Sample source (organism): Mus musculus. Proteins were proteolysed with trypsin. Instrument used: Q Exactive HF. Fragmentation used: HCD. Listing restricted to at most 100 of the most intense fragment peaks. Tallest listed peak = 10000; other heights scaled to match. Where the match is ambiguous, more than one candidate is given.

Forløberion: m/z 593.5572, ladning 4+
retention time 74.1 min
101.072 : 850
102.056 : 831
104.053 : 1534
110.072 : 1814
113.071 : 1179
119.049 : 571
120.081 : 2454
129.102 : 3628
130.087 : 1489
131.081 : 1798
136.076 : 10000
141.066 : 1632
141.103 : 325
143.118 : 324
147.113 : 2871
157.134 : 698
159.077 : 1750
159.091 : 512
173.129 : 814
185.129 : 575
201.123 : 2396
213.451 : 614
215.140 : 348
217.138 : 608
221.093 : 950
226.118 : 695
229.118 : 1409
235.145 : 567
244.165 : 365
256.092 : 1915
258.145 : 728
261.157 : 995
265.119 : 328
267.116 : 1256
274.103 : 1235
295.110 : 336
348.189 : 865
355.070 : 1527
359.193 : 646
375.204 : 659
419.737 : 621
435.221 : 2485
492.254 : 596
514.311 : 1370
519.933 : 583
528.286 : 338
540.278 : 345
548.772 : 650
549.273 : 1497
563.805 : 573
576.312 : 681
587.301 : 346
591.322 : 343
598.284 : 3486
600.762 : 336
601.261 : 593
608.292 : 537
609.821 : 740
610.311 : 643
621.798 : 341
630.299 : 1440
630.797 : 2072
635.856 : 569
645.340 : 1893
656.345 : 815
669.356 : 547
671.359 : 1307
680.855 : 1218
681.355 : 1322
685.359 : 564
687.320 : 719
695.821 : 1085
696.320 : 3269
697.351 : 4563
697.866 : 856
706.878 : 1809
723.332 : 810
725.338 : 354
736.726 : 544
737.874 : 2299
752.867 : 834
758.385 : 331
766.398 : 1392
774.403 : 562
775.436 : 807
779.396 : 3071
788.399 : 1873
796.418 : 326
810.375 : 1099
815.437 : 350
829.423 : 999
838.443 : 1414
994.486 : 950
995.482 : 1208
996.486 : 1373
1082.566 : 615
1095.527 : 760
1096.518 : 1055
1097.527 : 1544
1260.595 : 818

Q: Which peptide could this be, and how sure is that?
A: YGVDLIRYTHAANTVVYSSNK, secure, 99%

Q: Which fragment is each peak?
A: 110.072 = Imm-H | 129.102 = y1-H2O+ | 130.087 = y1-NH3+ | 131.081 = y2++ | 136.076 = Imm-Y | 147.113 = y1+ | 221.093 = b2+ | 261.157 = y2+ | 348.189 = y3+ | 435.221 = y4+ | 492.254 = b13+++ | 598.284 = y5+ | 609.821 = b10++ | 645.340 = b11++ | 680.855 = b12++ | 681.355 = b12++ 13C | 697.351 = y6+ | 736.726 = y20+++ | 737.874 = b13++ | 779.396 = y7-NH3+ | 788.399 = b14++ | 796.418 = y7+ | 829.423 = b15-NH3++ | 994.486 = y9-NH3+ | 1082.566 = y10+

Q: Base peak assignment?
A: The ion Imm-Y gives the peak at m/z 136.076; it corresponds to the immonium ion of tyrosine.

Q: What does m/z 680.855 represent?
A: Peak at m/z 680.855, assigned b12++: the first 12 residues (YGVDLIRYTHAA), charge 2+.